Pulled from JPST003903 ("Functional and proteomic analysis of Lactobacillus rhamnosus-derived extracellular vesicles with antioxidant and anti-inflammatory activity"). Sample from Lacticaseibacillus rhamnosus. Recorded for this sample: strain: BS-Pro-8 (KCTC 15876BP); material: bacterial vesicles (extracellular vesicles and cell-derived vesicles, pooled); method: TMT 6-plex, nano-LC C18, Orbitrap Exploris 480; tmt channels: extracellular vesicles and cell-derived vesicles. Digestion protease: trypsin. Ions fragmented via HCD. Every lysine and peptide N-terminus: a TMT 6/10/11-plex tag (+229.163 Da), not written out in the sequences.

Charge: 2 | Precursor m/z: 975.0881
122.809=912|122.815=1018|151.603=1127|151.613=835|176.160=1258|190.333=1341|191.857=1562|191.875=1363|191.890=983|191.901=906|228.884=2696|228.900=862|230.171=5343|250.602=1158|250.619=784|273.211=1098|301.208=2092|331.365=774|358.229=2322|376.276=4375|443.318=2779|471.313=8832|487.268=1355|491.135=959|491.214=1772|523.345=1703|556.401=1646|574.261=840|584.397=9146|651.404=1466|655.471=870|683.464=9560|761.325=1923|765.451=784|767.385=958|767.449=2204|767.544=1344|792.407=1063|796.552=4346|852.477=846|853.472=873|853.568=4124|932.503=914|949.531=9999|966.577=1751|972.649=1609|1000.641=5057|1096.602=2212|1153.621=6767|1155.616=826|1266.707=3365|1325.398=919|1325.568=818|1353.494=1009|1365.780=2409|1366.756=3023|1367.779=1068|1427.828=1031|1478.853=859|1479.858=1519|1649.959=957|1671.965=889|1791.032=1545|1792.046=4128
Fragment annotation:
mz,ion
230.171,intact tag
273.211,a1
301.208,b1
358.229,b2
376.276,y1
443.318,a3
471.313,b3
523.345,y2
556.401,a4
574.261,int PSNQF
584.397,b4
651.404,y3
655.471,a5
683.464,b5
765.451,y4
796.552,b6
852.477,y5
853.568,b7
932.503,y6-17
949.531,y6
966.577,prec-17^2
972.649,a8
1000.641,b8
1096.602,y7
1153.621,y8
1266.707,y9
1365.780,y10
1478.853,y11
1479.858,y11 iso1
Likeliest peptide: AGLIVLGFPSNQFK (0.99)
Mods: only the fixed ones; Chemical formula: C87[13C]8H151N19[15N]2O22; Calculated mass: 1948.1552 Da; Explained intensity: 68%; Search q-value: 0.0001; Taxon: Lacticaseibacillus rhamnosus; Order taken from the database: none